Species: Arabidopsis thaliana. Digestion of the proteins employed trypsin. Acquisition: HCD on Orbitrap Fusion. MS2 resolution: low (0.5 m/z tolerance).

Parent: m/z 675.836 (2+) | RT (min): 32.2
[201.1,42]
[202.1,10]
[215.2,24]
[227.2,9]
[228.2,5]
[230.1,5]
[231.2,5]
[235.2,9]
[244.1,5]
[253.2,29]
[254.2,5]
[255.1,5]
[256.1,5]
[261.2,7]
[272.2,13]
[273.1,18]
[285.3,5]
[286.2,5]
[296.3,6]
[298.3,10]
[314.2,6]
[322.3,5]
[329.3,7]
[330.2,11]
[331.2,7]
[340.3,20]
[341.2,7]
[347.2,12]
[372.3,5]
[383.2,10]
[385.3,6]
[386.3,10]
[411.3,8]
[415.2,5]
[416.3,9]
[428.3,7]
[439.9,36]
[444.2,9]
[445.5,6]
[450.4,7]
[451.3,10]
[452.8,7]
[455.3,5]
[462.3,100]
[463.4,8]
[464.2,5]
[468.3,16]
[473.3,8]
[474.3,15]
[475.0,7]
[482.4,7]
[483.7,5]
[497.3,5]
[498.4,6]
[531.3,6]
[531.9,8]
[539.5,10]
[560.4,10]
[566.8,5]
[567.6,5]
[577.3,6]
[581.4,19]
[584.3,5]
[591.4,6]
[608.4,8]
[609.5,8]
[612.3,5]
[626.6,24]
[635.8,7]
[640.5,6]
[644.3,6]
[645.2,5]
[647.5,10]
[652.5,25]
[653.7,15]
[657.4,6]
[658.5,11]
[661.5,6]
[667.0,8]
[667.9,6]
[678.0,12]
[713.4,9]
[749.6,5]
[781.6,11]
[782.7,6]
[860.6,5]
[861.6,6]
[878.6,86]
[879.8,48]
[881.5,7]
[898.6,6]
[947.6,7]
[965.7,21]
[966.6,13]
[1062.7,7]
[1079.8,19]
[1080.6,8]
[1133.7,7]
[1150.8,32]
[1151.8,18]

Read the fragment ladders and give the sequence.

From precursor m/z 675.836 and charge 2+, the neutral mass comes to 1349.657 Da.

From the C-terminus, the y series, with water plus one proton (19.018) as its origin:
y ion 253.2: +234.2 = a gap, not read here
y ion 340.3: +87.1 = S
y ion 468.3: +128.0 = K/Q
y ion 581.4: +113.1 = L/I
y ion 652.5: +71.1 = A
y ion 781.6: +129.1 = E
y ion 878.6: +97.0 = P
y ion 965.7: +87.1 = S
y ion 1079.8: +114.1 = N
y ion 1150.8: +71.0 = A
Between the last y ion and the whole peptide (MH+): 199.9 = perhaps A + E, or C + P, or L/I + S, or T + V (order unknown)

The b series goes from the N-terminus, and its starting value is a proton (1.007):
b2 201.1: +200.1 = perhaps A + E, or C + P, or L/I + S, or T + V (order unknown)
b3 272.2: +71.1 = A
b4 386.3: +114.1 = N
b5 473.3: +87.0 = S

Together the steps give [200.1]ANSPEAL(K/Q)S[234.2], with each open stretch written as its mass. Leu and Ile weigh the same, so both are written L.

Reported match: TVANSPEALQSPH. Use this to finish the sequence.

- TV: calculated 200.116, observed 200.1
- PH: calculated 234.112, observed 234.2
Total: 1349.658 Da calculated, 1349.657 Da from the precursor.

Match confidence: secure, 99%
Peak annotations: 201.1 = b(2), 235.2 = y(2)-18, 253.2 = y(2), 272.2 = b(3), 322.3 = y(3)-18, 340.3 = y(3), 386.3 = b(4), 439.9 = y(8)^2, 445.5 = a(5), 450.4 = y(4)-18, 451.3 = y(4)-17, 455.3 = b(5)-18, 468.3 = y(4), 473.3 = b(5), 581.4 = y(5), 652.5 = y(6), 781.6 = y(7), 782.7 = y(7) isotope, 860.6 = y(8)-18, 861.6 = y(8)-17, 878.6 = y(8), 879.8 = y(8) isotope, 947.6 = y(9)-18, 965.7 = y(9), 966.6 = y(9) isotope, 1062.7 = y(10)-17, 1079.8 = y(10), 1133.7 = y(11)-17, 1150.8 = y(11), 1151.8 = y(11) isotope